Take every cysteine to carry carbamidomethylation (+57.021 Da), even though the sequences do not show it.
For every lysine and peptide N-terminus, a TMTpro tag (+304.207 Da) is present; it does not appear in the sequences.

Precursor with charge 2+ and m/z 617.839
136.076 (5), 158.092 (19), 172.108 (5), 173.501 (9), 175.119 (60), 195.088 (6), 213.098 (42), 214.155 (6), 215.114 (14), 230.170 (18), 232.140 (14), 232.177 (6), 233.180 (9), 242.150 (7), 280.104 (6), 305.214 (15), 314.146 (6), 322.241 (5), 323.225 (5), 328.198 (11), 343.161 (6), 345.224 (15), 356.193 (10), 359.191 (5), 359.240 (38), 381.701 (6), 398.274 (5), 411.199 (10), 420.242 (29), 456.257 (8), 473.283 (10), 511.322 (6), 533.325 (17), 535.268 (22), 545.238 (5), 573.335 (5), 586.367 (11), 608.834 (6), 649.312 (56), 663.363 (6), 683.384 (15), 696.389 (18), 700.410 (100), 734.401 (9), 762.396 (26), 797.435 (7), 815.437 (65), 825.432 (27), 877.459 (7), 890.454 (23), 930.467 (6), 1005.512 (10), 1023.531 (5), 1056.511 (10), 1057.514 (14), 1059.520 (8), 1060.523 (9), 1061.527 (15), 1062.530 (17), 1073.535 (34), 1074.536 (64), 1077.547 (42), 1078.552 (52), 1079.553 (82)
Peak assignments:
* 175.119 = y1
* 232.140 = y2
* 345.224 = y3
* 473.283 = y4
* 586.367 = y5
* 700.410 = y6
* 815.437 = y7
* 420.242 = b1
* 535.268 = b2
* 649.312 = b3
* 762.396 = b4
* 890.454 = b5
* 158.092 = y1-NH3
* 215.114 = y2-NH3
* 328.198 = y3-NH3
* 456.257 = y4-NH3
* 683.384 = y6-NH3
* 734.401 = a4
* 608.834 = precursor-H2O(2+)
* 214.155 = IQ-CO internal
* 242.150 = IQ internal
* 343.161 = DNI internal
* 356.193 = NIQ internal
* 305.214 = tag ion
Putative peptide: DDNIQIGR (confident)
Modified residues: only the fixed ones; Cleavages seen: 7 of 7; Residues whose order the peaks leave open: none

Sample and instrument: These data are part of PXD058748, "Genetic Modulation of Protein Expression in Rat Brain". Sample from Rattus norvegicus. Recorded for this sample: material: whole brain. Digestion protease: trypsin. Instrument and fragmentation method: Orbitrap Fusion, HCD.